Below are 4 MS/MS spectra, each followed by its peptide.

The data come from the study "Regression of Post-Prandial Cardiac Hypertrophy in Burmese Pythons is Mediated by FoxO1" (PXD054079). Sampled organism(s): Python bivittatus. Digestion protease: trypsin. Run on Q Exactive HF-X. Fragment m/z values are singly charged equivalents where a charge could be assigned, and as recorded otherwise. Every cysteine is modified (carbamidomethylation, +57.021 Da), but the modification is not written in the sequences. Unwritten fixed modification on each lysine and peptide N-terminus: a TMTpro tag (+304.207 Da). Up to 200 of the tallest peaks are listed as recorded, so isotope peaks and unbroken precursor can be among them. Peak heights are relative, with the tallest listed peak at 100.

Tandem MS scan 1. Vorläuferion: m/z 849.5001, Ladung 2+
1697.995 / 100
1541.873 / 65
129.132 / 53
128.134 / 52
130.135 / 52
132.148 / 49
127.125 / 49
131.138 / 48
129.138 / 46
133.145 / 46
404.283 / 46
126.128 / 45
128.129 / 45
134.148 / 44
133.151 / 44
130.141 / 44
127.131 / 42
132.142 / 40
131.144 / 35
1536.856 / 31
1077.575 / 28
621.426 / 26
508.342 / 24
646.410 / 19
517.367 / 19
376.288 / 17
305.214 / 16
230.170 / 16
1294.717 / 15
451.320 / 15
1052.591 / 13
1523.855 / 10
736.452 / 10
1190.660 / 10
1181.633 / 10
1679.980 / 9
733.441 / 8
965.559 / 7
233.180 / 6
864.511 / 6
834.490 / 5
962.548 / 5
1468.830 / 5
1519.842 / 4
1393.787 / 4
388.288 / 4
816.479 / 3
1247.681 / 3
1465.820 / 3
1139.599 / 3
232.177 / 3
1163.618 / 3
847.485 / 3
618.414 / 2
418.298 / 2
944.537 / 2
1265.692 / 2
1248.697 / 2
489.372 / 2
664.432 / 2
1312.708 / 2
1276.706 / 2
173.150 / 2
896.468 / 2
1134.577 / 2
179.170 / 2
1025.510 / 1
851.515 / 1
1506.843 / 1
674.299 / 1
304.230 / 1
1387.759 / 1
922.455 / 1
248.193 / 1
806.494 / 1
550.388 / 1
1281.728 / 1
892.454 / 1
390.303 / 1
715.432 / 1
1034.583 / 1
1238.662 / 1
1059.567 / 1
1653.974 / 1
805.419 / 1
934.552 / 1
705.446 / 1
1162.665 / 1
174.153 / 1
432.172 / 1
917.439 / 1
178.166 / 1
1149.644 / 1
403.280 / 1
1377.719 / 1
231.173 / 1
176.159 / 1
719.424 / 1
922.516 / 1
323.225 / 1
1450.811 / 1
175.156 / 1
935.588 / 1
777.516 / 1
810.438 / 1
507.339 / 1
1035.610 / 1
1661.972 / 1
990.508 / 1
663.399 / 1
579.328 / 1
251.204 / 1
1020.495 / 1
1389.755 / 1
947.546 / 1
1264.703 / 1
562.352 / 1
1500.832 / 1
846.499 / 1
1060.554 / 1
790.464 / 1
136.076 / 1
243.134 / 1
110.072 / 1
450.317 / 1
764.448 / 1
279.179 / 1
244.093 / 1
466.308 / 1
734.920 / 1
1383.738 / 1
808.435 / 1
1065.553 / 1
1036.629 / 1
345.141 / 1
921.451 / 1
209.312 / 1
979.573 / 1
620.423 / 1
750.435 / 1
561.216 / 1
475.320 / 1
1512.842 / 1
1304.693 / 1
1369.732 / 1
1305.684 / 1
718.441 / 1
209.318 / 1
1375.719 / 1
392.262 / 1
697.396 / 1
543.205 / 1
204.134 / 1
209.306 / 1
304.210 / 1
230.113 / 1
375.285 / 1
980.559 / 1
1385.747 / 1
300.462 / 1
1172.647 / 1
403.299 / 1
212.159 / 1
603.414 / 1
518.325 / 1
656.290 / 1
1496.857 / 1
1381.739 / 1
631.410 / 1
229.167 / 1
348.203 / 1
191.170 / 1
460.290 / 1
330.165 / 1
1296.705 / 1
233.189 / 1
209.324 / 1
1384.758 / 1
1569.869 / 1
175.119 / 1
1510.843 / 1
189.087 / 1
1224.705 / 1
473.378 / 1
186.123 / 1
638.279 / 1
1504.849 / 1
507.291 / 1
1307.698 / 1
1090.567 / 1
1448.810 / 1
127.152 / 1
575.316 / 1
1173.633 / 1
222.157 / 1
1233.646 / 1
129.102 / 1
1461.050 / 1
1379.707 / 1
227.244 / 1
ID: VIESTQDLGK
ID confidence: high
Peak annotations: prec at 1697.995 | tag reporter at 129.132 | tag reporter at 128.134 | tag reporter at 130.135 | tag reporter at 132.148 | tag reporter at 127.125 | tag reporter at 131.138 | tag reporter at 129.138 | tag reporter at 133.145 | b1 at 404.283 | tag reporter at 126.128 | tag reporter at 128.129 | tag reporter at 134.148 | tag reporter at 133.151 | tag reporter at 130.141 | tag reporter at 127.131 | tag reporter at 132.142 | tag reporter at 131.144 | b7 at 1077.575 | y3 at 621.426 | y2 at 508.342 | b3 at 646.410 | b2 at 517.367 | a1 at 376.288 | tag ion at 305.214 | y9 at 1294.717 | y1 at 451.320 | y7 at 1052.591 | y4 at 736.452 | b8 at 1190.660 | y8 at 1181.633 | b4 at 733.441 | y6 at 965.559 | y5 at 864.511 | b5 at 834.490 | b6 at 962.548 | b5-H2O at 816.479 | b9 at 1247.681 | y8-H2O at 1163.618 | y5-NH3 at 847.485 | a3 at 618.414 | b6-H2O at 944.537 | a2 at 489.372 | y9-H2O at 1276.706 | a5 at 806.494 | b4-H2O at 715.432 | y7-H2O at 1034.583 | b7-H2O at 1059.567 | a6 at 934.552 | a4 at 705.446 | a8 at 1162.665 | internal STQD at 432.172 | y4-NH3 at 719.424 | y6-H2O at 947.546 | y5-H2O at 846.499 | b7-NH3 at 1060.554 | internal IE at 243.134 | internal QD at 244.093 | internal TQD at 345.141 | y4-H2O at 718.441 | internal TQ at 230.113 | b8-H2O at 1172.647 | y3-H2O at 603.414 | internal IES at 330.165 | internal ST at 189.087 | b8-NH3 at 1173.633

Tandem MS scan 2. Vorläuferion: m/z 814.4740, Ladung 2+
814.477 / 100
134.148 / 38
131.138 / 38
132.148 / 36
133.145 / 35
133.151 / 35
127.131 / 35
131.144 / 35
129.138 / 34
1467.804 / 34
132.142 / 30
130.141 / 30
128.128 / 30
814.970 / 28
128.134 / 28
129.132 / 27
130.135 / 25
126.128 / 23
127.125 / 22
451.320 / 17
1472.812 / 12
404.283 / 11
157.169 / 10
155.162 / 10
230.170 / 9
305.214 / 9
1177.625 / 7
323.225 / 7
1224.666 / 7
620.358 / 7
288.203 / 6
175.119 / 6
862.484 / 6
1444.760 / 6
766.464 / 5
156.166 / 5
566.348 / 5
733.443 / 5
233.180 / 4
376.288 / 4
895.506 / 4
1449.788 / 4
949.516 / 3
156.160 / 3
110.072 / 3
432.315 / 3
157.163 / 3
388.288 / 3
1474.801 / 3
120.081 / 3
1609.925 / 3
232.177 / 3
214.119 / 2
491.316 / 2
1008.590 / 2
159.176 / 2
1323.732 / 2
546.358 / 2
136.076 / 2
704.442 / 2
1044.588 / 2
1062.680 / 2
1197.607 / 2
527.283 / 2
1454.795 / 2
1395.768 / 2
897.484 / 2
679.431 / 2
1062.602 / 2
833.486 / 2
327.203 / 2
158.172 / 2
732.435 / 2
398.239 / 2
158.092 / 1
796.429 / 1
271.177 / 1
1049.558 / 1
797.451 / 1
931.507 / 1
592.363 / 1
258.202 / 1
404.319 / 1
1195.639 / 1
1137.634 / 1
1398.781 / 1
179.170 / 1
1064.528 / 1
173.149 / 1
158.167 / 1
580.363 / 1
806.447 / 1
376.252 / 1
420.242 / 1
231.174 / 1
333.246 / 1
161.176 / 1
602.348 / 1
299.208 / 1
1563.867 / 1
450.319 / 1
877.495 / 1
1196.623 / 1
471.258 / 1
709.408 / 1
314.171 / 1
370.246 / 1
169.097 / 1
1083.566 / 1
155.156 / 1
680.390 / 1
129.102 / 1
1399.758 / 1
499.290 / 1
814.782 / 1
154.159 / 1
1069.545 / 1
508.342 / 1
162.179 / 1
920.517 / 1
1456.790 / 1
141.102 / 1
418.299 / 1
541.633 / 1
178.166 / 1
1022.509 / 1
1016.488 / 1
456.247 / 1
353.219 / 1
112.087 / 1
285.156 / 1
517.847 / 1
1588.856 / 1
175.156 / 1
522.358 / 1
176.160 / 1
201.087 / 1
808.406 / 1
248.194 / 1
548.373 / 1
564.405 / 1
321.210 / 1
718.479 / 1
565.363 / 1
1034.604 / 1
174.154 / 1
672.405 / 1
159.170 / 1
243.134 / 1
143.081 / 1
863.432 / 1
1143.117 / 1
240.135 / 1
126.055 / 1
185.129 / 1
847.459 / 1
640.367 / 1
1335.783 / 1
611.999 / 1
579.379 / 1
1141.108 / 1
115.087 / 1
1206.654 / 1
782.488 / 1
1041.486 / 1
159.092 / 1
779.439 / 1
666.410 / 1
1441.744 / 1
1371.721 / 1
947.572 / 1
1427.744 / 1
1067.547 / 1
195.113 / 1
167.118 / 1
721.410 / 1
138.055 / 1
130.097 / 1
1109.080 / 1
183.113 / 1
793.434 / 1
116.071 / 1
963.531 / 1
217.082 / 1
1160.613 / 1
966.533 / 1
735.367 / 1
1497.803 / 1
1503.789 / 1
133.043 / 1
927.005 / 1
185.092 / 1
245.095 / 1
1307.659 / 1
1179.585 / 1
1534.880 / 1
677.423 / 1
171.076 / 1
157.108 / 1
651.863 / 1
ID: VSEIESLDK
ID confidence: high
Peak annotations: prec++ at 814.477 | tag reporter at 134.148 | tag reporter at 131.138 | tag reporter at 132.148 | tag reporter at 133.145 | tag reporter at 133.151 | tag reporter at 127.131 | tag reporter at 131.144 | tag reporter at 129.138 | tag reporter at 132.142 | tag reporter at 130.141 | tag reporter at 128.128 | tag reporter at 128.134 | tag reporter at 129.132 | tag reporter at 130.135 | tag reporter at 126.128 | tag reporter at 127.125 | y1 at 451.320 | b1 at 404.283 | tag ion at 305.214 | b8 at 1177.625 | y8 at 1224.666 | b3 at 620.358 | b5 at 862.484 | y4 at 766.464 | y2 at 566.348 | b4 at 733.443 | a1 at 376.288 | y5 at 895.506 | b6 at 949.516 | b2 at 491.316 | y6 at 1008.590 | b7-H2O at 1044.588 | y3 at 679.431 | b7 at 1062.602 | b6-H2O at 931.507 | a3 at 592.363 | y7 at 1137.634 | b3-H2O at 602.348 | y5-H2O at 877.495 | a7 at 1034.604 | y8-H2O at 1206.654

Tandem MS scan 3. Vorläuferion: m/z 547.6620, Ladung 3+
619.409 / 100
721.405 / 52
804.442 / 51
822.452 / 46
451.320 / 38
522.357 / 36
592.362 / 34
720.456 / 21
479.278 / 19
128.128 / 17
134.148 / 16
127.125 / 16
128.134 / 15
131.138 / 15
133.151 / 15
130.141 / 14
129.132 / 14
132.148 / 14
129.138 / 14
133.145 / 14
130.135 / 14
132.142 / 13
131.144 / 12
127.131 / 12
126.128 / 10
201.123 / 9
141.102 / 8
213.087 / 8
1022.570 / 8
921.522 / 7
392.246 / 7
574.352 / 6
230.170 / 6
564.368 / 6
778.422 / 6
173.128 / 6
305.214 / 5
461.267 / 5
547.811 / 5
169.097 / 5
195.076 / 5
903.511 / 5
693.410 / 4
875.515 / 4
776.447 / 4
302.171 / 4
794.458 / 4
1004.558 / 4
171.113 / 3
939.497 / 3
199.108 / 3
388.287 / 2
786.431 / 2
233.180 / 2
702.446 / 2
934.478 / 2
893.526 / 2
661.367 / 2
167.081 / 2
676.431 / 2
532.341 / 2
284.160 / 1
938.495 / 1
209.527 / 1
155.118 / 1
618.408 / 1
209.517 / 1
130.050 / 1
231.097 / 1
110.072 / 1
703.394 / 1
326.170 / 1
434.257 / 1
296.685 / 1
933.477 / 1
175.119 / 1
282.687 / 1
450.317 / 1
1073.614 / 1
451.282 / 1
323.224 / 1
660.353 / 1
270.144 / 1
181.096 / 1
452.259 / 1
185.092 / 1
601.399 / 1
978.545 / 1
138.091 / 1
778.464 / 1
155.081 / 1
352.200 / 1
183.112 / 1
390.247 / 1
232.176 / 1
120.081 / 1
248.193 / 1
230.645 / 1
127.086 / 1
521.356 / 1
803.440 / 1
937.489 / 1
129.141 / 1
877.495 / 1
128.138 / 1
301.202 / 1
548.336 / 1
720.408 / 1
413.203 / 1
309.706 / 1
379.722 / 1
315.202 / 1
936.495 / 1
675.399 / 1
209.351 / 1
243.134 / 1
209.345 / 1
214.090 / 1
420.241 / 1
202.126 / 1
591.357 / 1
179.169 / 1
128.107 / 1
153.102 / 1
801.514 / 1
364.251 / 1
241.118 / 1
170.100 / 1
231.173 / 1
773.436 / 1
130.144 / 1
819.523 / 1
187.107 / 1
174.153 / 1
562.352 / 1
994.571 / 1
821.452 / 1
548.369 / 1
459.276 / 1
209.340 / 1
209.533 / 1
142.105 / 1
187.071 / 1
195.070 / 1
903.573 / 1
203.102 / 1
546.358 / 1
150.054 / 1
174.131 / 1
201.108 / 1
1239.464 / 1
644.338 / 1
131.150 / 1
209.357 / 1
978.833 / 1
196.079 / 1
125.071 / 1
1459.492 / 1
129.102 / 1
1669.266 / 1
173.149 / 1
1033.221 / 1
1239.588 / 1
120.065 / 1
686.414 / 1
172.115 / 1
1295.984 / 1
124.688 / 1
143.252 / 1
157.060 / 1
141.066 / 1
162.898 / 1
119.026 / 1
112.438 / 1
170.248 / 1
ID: SSLETVTPAK
ID confidence: high
Peak annotations: y3 at 619.409 | b4 at 721.405 | b5-H2O at 804.442 | b5 at 822.452 | y1 at 451.320 | y2 at 522.357 | b3 at 592.362 | y4 at 720.456 | b2 at 479.278 | tag reporter at 128.128 | tag reporter at 134.148 | tag reporter at 127.125 | tag reporter at 128.134 | tag reporter at 131.138 | tag reporter at 133.151 | tag reporter at 130.141 | tag reporter at 129.132 | tag reporter at 132.148 | tag reporter at 129.138 | tag reporter at 133.145 | tag reporter at 130.135 | tag reporter at 132.142 | tag reporter at 131.144 | tag reporter at 127.131 | tag reporter at 126.128 | internal SL at 201.123 | internal PA-CO at 141.102 | internal ET-H2O at 213.087 | b7 at 1022.570 | b6 at 921.522 | b1 at 392.246 | b3-H2O at 574.352 | a3 at 564.368 | internal SL-CO at 173.128 | tag ion at 305.214 | b2-H2O at 461.267 | internal PA at 169.097 | b6-H2O at 903.511 | a4 at 693.410 | internal TVT at 302.171 | a5 at 794.458 | b7-H2O at 1004.558 | internal TP-CO at 171.113 | internal TP at 199.108 | y4-H2O at 702.446 | a6 at 893.526 | internal TVT-H2O at 284.160 | internal ET at 231.097 | b4-H2O at 703.394 | a2 at 451.282 | internal TPA at 270.144 | internal TP-H2O at 181.096 | y3-H2O at 601.399 | internal SL-H2O at 183.112 | tag reporter at 129.141 | tag reporter at 128.138 | internal LE at 243.134 | internal ET-H2O M+1 at 214.090 | internal SL M+1 at 202.126 | y5-H2O at 801.514 | a1 at 364.251 | internal PA M+1 at 170.100 | tag reporter at 130.144 | y5 at 819.523 | a7 at 994.571 | internal PA-CO M+1 at 142.105 | internal ET-CO at 203.102 | internal SL-CO M+1 at 174.131 | tag reporter at 131.150 | internal TP-CO M+1 at 172.115

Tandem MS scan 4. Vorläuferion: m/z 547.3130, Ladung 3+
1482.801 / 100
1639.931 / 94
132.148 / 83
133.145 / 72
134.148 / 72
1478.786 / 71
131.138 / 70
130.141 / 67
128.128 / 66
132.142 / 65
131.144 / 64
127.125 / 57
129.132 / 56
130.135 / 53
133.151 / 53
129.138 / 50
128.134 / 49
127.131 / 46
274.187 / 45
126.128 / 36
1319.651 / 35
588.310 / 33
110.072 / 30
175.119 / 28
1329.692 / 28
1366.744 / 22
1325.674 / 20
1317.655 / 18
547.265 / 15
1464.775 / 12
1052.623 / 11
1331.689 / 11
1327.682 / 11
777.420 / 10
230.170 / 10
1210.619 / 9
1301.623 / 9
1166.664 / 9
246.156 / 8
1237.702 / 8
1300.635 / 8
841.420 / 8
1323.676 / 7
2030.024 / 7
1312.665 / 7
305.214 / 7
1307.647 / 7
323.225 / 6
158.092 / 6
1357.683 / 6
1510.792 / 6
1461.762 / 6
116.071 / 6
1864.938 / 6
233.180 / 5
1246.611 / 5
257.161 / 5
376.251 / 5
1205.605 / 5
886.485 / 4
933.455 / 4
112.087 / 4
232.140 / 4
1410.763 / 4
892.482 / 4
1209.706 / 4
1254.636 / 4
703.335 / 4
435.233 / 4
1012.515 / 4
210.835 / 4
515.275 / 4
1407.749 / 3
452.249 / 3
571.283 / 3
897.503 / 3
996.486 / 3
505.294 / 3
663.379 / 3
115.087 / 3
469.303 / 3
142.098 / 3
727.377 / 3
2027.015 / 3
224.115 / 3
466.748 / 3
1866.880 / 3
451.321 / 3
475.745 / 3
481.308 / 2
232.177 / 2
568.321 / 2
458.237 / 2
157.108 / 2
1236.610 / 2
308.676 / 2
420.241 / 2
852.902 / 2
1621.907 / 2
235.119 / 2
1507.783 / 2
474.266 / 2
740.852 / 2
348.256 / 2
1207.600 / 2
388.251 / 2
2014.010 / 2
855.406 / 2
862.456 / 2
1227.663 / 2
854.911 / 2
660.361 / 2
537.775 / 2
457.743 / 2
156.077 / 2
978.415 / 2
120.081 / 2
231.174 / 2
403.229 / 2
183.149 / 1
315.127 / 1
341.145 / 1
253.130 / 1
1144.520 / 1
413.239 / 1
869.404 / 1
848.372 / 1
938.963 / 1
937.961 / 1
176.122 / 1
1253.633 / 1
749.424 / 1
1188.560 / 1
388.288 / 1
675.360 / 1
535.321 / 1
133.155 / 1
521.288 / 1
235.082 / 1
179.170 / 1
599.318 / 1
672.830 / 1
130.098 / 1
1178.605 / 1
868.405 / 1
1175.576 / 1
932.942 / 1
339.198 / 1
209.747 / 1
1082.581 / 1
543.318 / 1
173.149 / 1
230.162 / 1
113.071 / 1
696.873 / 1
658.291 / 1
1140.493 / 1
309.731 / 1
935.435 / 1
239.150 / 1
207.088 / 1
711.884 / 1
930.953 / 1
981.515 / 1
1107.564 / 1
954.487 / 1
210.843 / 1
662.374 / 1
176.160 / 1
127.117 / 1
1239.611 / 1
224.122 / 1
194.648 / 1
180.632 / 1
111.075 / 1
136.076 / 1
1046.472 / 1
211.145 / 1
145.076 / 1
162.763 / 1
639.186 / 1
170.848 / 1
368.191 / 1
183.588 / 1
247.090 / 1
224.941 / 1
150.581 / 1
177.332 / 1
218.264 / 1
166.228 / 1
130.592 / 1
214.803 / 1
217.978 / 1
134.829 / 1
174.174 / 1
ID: AEKDNAEVR
ID confidence: high
Peak annotations: prec at 1639.931 | tag reporter at 132.148 | tag reporter at 133.145 | tag reporter at 134.148 | tag reporter at 131.138 | tag reporter at 130.141 | tag reporter at 128.128 | tag reporter at 132.142 | tag reporter at 131.144 | tag reporter at 127.125 | tag reporter at 129.132 | tag reporter at 130.135 | tag reporter at 133.151 | tag reporter at 129.138 | tag reporter at 128.134 | tag reporter at 127.131 | y2 at 274.187 | tag reporter at 126.128 | y5 at 588.310 | y1 at 175.119 | b7 at 1366.744 | b4 at 1052.623 | b5 at 1166.664 | b6 at 1237.702 | tag ion at 305.214 | y1-NH3 at 158.092 | y2-NH3 at 257.161 | b1 at 376.251 | imm R-NH3 at 112.087 | a6 at 1209.706 | y6 at 703.335 | y5-NH3 at 571.283 | b2 at 505.294 | b3++ at 469.303 | y7++ at 568.321 | y1-H2O at 157.108 | y6+++ at 235.119 | y4 at 474.266 | a1 at 348.256 | y3 at 403.229 | internal NAE at 315.127 | y1 M+1 at 176.122 | b7-NH3++ at 675.360 | tag reporter at 133.155 | internal KDN at 662.374